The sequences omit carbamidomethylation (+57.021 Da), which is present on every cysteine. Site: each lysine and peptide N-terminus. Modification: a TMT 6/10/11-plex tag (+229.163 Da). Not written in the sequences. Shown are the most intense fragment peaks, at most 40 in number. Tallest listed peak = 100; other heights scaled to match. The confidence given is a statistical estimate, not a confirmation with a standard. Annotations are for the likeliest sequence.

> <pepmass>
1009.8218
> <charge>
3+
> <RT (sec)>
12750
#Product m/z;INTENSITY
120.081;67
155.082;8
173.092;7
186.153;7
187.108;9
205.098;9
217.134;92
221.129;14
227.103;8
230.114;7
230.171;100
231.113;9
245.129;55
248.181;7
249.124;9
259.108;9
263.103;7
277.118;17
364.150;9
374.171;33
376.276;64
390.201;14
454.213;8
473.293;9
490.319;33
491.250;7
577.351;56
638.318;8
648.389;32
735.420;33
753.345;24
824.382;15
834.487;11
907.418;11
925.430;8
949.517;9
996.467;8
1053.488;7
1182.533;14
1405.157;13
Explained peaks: immonium F 120.08 | internal AT-H2O 155.08 | internal AT 173.09 | internal VS 187.11 | internal FG 205.10 | internal PF-CO 217.13 | internal TF-CO 221.13 | internal EP 227.10 | internal TAG 230.11 | tag ion 230.17 | internal TF-H2O 231.11 | internal PF 245.13 | internal TF 249.12 | internal FE-H2O 259.11 | internal FD 263.10 | internal FE 277.12 | internal TFD 364.15 | internal EPF 374.17 | y1 376.28 | b1 390.20 | y2-NH3 473.29 | y2 490.32 | b2 491.25 | y3 577.35 | b3 638.32 | y4 648.39 | y5 735.42 | b4 753.35 | b5 824.38 | y6 834.49 | b6-H2O 907.42 | b6 925.43 | y7 949.52 | b7 996.47 | b8 1053.49 | b9 1182.53
Interpretation: CTFDATAGEPFEFGATFDVSASNK
Conf.: 99%
Elemental formula: C129[13C]8H201N29[15N]2O44S | Bond coverage: 16 of 23 | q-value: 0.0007 | Source protein: Uncharacterized protein (EMIHUDRAFT_240483, R1CII6) | Taxon: Emiliania huxleyi | Measured neutral mass: 3026.444 Da

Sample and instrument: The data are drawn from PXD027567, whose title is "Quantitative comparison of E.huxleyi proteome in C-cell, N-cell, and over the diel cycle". This sample is of Emiliania huxleyi origin. The digestion used trypsin. Spectra were recorded on Q Exactive HF using HCD fragmentation.